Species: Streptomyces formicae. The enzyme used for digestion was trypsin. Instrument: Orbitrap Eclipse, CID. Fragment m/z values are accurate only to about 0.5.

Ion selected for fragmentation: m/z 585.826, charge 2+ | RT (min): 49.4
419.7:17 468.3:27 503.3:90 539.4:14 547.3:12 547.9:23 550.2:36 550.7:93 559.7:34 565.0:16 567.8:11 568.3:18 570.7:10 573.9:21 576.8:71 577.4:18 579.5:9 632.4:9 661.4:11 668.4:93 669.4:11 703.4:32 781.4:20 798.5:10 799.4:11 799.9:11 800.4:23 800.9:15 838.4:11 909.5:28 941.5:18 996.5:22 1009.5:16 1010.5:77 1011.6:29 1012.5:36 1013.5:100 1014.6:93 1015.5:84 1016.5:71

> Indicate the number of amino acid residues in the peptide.
Number of residues: 8.

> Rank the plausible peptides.
[TMTpro]-YAEIGASR
Chance of being right: 99%

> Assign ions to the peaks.
b3 (668.4); y5 (503.3); prec-H2O++ (576.8); y7 (703.4); b6 (909.5); b1 (468.3); b7 (996.5); b4 (781.4); b2 (539.4); b5 (838.4); b3 isotope (669.4); y6 (632.4)